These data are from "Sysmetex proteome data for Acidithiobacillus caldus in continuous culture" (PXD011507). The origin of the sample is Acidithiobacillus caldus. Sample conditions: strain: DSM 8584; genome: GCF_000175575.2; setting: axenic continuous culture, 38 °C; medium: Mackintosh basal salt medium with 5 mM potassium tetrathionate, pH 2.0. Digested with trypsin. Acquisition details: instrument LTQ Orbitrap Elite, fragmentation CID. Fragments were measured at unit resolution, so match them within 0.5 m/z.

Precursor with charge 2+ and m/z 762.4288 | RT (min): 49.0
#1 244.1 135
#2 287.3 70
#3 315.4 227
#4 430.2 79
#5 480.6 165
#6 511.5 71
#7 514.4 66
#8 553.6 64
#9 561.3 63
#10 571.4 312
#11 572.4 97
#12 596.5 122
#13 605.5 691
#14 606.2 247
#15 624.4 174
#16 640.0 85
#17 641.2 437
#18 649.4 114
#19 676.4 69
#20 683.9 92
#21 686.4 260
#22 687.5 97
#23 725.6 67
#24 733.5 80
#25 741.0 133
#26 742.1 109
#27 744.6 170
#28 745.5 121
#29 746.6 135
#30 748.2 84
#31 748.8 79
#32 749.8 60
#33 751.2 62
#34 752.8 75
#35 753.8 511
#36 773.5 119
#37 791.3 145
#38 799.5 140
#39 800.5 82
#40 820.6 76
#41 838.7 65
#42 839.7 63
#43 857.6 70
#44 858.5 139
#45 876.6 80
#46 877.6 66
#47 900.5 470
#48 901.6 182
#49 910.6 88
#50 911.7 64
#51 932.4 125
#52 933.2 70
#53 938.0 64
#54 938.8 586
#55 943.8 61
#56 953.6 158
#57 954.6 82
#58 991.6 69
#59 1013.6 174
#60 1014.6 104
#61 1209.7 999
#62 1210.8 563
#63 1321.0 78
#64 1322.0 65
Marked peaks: y13 1209.7, y13(2+) 605.5, y13 13C 1210.8, prec-H2O(2+) 753.8, y10 900.5, y14(2+) 641.2, y7 571.4, y8 686.4, b4 315.4, y10 13C 901.6, b7 624.4, y11 1013.6, b10 953.6, y9 799.5, b3 244.1, a7 or y13-H2O(2+) 596.5, y11 13C 1014.6, y8 13C 687.5, y7 13C 572.4, b10 13C 954.6, y9 13C 800.5, b9-H2O 820.6, b6 511.5, a4 287.3, y15(2+) 676.4, b8 725.6, y6 514.4, b9 838.7
Proposed peptide: TAAAPVITLDGPGGVGK, confident, 99%
PTMs: none | Chemical formula: C67H114N18O22 | Mass error: +4.9 ppm | Share of listed intensity explained: 62% | Bonds covered: 9 of 16 | Organism: Acidithiobacillus caldus | Residues the ladder does not order: T1-A2, P5-V6, P12-K17